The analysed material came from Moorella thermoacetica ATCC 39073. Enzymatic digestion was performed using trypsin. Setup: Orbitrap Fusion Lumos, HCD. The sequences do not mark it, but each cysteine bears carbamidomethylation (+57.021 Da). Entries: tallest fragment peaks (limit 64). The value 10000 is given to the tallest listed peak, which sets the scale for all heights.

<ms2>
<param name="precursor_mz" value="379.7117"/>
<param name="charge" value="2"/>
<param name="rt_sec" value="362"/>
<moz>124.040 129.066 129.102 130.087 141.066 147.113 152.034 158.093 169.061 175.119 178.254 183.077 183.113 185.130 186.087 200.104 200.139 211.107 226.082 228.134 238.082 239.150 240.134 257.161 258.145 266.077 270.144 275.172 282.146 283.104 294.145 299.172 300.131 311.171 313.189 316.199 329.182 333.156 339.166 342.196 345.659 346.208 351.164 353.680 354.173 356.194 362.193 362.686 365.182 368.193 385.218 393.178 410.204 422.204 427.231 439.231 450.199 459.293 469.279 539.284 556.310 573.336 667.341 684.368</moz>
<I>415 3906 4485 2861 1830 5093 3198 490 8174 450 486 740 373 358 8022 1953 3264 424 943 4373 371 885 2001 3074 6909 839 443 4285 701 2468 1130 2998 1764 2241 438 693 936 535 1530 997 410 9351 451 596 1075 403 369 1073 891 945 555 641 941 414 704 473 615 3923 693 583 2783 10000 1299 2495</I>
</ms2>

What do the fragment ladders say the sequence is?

The precursor's neutral mass is 757.409 Da, given m/z 379.7117 and charge 2+.

Starting from water plus a proton (19.018), the y series reads from the C-terminus:
y1 147.113: +128.095 = K
y2 275.172: +128.059 = Q
y3 346.208: +71.036 = A
y4 459.293: +113.085 = L/I
y5 573.336: +114.043 = N
Difference between MH+ and the last y ion: 185.08 = a gap that may be A + N, or G + Q (this step gives no order)

For the b series, read from the N-terminus and start from a proton (1.007):
b2 186.087: +185.080 = a gap that may be A + N, or G + Q (this step gives no order)
b3 300.131: +114.044 = N

Putting the steps together: [185.080 Da]NLAQK. This is not a full sequence. Mass does not tell L from I, so L stands for either.

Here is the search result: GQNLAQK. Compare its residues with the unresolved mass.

The gap of 185.080 is GQ, calculated 185.080.
Total: 757.408 Da calculated, 757.409 Da from the precursor.

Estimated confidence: firm
Peaks accounted for: 147.113 (y1 +K); 275.172 (y2 +Q); 346.208 (y3 +A); 459.293 (y4 +L); 573.336 (y5 +N); 186.087 (b2 +GQ); 300.131 (b3 +N); 129.102 (y1-H2O); 130.087 (y1-NH3); 257.161 (y2-H2O); 258.145 (y2-NH3); 329.182 (y3-NH3); 556.310 (y5-NH3); 684.368 (y6-NH3); 169.061 (b2-NH3); 283.104 (b3-NH3); 158.093 (a2); 185.130 (internal-LA); 200.104 (internal-AQ); 200.139 (internal-NL-CO); 228.134 (internal-NL); 299.172 (internal-NLA); 313.189 (internal-LAQ); 356.194 (internal-QNL); 427.231 (internal-QNLA)